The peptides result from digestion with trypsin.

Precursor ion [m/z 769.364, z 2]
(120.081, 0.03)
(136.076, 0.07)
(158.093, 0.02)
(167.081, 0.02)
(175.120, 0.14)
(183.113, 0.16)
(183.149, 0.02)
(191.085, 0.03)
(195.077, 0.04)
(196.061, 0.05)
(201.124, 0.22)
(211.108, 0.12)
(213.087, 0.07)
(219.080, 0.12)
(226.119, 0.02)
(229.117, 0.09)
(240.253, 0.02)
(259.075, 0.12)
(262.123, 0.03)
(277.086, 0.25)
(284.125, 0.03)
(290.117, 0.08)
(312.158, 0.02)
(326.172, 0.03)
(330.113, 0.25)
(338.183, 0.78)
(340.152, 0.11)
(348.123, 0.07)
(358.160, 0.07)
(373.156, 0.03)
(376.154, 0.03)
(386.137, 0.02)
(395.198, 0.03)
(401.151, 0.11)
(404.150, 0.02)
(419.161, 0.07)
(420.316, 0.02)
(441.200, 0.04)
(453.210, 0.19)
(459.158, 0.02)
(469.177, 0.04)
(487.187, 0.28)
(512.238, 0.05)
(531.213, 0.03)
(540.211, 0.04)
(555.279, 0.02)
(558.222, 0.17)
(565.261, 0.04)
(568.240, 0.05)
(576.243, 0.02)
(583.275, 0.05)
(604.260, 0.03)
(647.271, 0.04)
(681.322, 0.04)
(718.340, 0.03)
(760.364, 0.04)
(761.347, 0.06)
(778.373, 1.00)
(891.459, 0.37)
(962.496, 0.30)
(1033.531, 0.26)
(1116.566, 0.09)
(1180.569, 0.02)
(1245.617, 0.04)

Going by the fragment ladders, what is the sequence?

The precursor appears at m/z 769.364 with charge 2+; its neutral mass is 1536.713 Da.

y ladder, read from the C-terminal end, beginning with water plus a proton (19.018):
y1 175.120: +156.102 = R
y2 338.183: +163.063 = Y
y3 453.210: +115.027 = D
y4 568.240: +115.030 = D
y5 681.322: +113.082 = L/I
y6 778.373: +97.051 = P
y7 891.459: +113.086 = L/I
y8 962.496: +71.037 = A
y9 1033.531: +71.035 = A
y10 1180.569: +147.038 = M(+15.99)
Last y ion to MH+: 357.15 = a stretch that the mass alone does not identify

From a start of one proton (1.007), the b ions read from the N-terminal end:
b2 229.117: +228.110 = a gap consistent with D + L/I, or E + V, or M + P
b3 358.160: +129.043 = E
b ion 647.271: +289.111 = a stretch that the mass alone does not identify
b ion 760.364: +113.093 = L/I

These singly charged ions give only part of the sequence: <gap 228.110>EM(ox)AALPLDDYR. Leu and Ile weigh the same, so both are written L.

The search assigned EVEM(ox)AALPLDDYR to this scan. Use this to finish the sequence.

- EV: calculated 228.111, observed 228.110
The peptide's calculated mass is 1536.713 Da.

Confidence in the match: 0.99
Peak annotations: {"136.076": "imm. Y", "158.093": "y(1)-NH3", "175.120": "y(1)", "191.085": "int(M(ox)A-CO)", "201.124": "a(2)", "211.108": "b(2)-H2O", "219.080": "int(M(ox)A)", "229.117": "b(2)", "259.075": "int(EM(ox)-H2O)", "277.086": "int(EM(ox))", "290.117": "int(M(ox)AA)", "326.172": "int(PLD)", "330.113": "int(EM(ox)A-H2O)", "338.183": "y(2)", "340.152": "b(3)-H2O", "348.123": "int(EM(ox)A)", "358.160": "b(3)", "376.154": "int(VEM(ox))", "419.161": "int(EM(ox)AA)", "441.200": "b(4)-CH4SO", "453.210": "y(3)", "487.187": "b(4)-H2O", "512.238": "b(5)-CH4SO", "558.222": "b(5)-H2O", "568.240": "y(4)", "583.275": "b(6)-CH4SO", "604.260": "int(PLDDY)", "647.271": "b(6)", "681.322": "y(5)", "760.364": "b(7)", "761.347": "y(6)-NH3", "778.373": "y(6)", "891.459": "y(7)", "962.496": "y(8)", "1033.531": "y(9)", "1116.566": "y(10)-CH4SO", "1180.569": "y(10)", "1245.617": "y(11)-CH4SO"}